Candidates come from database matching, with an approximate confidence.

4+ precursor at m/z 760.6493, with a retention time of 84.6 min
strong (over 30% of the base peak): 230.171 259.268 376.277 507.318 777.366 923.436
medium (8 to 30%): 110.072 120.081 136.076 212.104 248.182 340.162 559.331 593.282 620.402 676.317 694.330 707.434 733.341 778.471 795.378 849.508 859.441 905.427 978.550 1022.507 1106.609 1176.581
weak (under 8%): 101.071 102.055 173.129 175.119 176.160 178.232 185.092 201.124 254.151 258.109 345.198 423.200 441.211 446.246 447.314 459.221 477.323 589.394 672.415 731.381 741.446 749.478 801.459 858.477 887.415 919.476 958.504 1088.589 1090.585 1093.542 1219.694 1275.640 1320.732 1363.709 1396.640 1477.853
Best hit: [TMT6plex]-DTM[Oxidation]TTQVATVSPNQTIQEAASLMK[TMT6plex] (99%)
Elemental formula: C122[13C]8H221N31[15N]2O45S2; Precursor error: +0.4 ppm; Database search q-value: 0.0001; Order not shown by the fragments: T9-Q14
Ions assigned:
* 101.071 = Q immonium
* 102.055 = E immonium
* 173.129 = int(TV-CO)
* 185.092 = int(SP)
* 201.124 = int(TV)
* 212.104 = int(PN)
* 230.171 = whole tag
* 258.109 = int(QE)
* 340.162 = int(PNQ)
* 345.198 = b1
* 376.277 = y1
* 441.211 = int(PNQT)
* 446.246 = b2
* 507.318 = y2
* 593.282 = b3
* 620.402 = y3
* 676.317 = b4-H2O
* 694.330 = b4
* 707.434 = y4
* 731.381 = b5-CH4SO
* 777.366 = b5-H2O
* 778.471 = y5
* 795.378 = b5
* 849.508 = y6
* 859.441 = b6-CH4SO
* 905.427 = b6-H2O
* 923.436 = b6
* 958.504 = b7-CH4SO
* 978.550 = y7
* 1022.507 = b7
* 1093.542 = b8
* 1106.609 = y8
* 1176.581 = b9-H2O
* 1219.694 = y9
* 1275.640 = b10-H2O
* 1320.732 = y10

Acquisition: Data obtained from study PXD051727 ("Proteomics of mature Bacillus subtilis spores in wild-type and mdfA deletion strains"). Sample organism: Bacillus subtilis PY79. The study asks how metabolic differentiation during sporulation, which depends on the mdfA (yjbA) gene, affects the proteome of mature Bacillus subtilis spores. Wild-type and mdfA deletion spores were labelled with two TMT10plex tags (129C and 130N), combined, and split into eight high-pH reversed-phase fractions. Experimental condition: strain: PY79; material: mature spores; extract: high pH reversed-phase peptide fraction; fraction: 4. Digestion: trypsin. The mass spectrometer used for acquisition was Orbitrap Fusion.